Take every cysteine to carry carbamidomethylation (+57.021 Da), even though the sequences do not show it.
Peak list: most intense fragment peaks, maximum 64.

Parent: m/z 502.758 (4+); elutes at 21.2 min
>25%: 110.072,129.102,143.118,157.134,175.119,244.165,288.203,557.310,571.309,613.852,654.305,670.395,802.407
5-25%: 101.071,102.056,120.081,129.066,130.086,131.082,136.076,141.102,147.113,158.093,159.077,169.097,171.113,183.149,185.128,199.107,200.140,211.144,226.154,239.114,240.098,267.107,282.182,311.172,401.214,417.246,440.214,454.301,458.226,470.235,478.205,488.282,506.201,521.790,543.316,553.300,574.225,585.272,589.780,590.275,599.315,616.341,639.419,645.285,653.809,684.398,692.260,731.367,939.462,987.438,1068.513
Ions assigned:
- y1 +R, 175.119
- y2 +I, 288.203
- y3 +E, 417.246
- y4 +A, 488.282
- y5 +Q, 616.341
- y6 +D, 731.367
- y7 +A, 802.407
- y8 +H, 939.462
- y8++, 470.235
- y9 +E, 1068.513
- b2 +KA, 200.140
- b4 +EE, 458.226
- b5 +L, 571.309
- b6 +I, 684.398
- y1-NH3, 158.093
- y5-NH3, 599.315
- y10-H2O++, 589.780
- y10-NH3++, 590.275
- y11-H2O++, 653.809
- y11-NH3++, 654.305
- b3-H2O, 311.172
- b4-H2O, 440.214
- b5-H2O, 553.300
- a5, 543.316
- Q immonium, 101.071
- E immonium, 102.056
- H immonium, 110.072
Peptide matches:
1) KAEELIQQEHADQAEIR (prob. 99%)
PTMs: none
Formula: C84H138N26O31
Monoisotopic mass: 2007.0021 Da
Share of listed intensity explained: 40%
Cleavages seen: 13 of 16
Residues the ladder does not order: K1-A2

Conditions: The sample is from Homo sapiens. The study maps proteome changes in primary human peripheral blood mononuclear cells after inflammatory stimulation and after additional treatment with the anti-inflammatory drug dexamethasone. This dataset holds only the cytoplasmic protein fractions of stimulated, dexamethasone-treated cells from three donors, each measured in several runs. The sample was digested using trypsin. Fragmentation was done with HCD.